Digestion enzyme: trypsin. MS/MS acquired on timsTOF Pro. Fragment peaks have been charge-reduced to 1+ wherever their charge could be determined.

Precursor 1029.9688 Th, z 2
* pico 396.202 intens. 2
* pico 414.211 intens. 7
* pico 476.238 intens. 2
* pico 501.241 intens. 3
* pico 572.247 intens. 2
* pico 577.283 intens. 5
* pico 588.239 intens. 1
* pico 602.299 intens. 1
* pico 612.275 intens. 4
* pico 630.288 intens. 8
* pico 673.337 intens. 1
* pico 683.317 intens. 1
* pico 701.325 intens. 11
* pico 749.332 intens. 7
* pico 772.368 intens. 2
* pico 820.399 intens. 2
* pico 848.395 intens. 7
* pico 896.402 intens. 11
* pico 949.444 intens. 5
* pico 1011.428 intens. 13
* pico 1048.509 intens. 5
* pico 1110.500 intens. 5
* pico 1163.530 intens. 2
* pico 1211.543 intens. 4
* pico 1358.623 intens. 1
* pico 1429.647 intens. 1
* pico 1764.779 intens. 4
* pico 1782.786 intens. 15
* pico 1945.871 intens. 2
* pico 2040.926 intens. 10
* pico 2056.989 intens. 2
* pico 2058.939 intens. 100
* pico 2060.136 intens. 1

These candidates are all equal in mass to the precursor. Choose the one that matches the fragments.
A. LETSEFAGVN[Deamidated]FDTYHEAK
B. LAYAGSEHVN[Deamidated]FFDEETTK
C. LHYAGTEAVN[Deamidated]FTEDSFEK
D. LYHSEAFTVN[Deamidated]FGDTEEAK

Final answer: D, LYHSEAFTVN[Deamidated]FGDTEEAK. Matched b and y ions: 1 for A, 1 for B, 3 for C and 18 for D.

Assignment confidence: 0.99
Labelled peaks: {"b3-H2O": 396.20, "b3": 414.21, "y4": 476.24, "b4": 501.24, "y5": 577.28, "b5-H2O": 612.28, "b5": 630.29, "b6-H2O": 683.32, "b6": 701.33, "y7": 749.33, "a7": 820.40, "b7": 848.40, "y8": 896.40, "b8": 949.44, "y9": 1011.43, "b9": 1048.51, "y10": 1110.50, "b10": 1163.53, "y11": 1211.54, "y12": 1358.62, "y13": 1429.65, "y16-H2O": 1764.78, "y16": 1782.79, "precursor": 2058.94}